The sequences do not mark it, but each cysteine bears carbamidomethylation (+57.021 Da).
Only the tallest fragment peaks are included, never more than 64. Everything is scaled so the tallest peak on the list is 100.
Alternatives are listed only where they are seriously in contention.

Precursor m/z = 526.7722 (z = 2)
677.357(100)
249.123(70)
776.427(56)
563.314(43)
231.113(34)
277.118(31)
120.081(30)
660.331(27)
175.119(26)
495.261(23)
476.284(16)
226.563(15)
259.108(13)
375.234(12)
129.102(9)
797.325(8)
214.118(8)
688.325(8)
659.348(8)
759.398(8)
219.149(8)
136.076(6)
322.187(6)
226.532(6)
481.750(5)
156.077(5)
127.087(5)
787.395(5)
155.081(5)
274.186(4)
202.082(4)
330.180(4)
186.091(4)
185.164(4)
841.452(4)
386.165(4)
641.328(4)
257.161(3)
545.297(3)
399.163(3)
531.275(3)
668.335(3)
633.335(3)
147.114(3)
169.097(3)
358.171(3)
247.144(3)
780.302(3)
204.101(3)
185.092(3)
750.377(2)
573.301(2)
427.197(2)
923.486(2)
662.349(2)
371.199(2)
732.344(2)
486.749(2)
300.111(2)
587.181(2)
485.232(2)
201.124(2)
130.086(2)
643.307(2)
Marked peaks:
- y1 +R, 175.119
- y2 +V, 274.186
- y3 +T, 375.234
- y4 +T, 476.284
- y5 +S, 563.314
- y6 +N, 677.357
- y7 +V, 776.427
- y8 +F, 923.486
- b2 +EF, 277.118
- y2-NH3, 257.161
- y6-H2O, 659.348
- y6-NH3, 660.331
- y6-H2O^2, 330.180
- y7-NH3, 759.398
- b2-H2O, 259.108
- a2, 249.123
- int TV, 201.124
- int NS, 202.082
- int VN, 214.118
- int FV-CO, 219.149
- int FV, 247.144
- immonium F, 120.081
Candidate peptides:
#1 EFVNSTTVR	99%
Modifications: none
Formula: C45H73N13O16
Precursor mass error: +0.0 ppm
Explained intensity: 69%
Bonds covered: 8 of 8
Protein match: ABC-type dipeptide transport system, periplasmic component (Ferpe_0409, H9UAK6)
Residues: 80-88
Species: Fervidobacterium pennivorans
Precursor neutral mass: 1051.530 Da
Stretches of unproven order: none

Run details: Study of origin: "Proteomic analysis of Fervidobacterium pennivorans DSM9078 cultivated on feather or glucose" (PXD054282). Species: Fervidobacterium pennivorans DSM 9078. Experimental condition: strain: DSM 9078; genome: CP003260. Proteins were digested with trypsin. Note that the instrument was Orbitrap Exploris 480.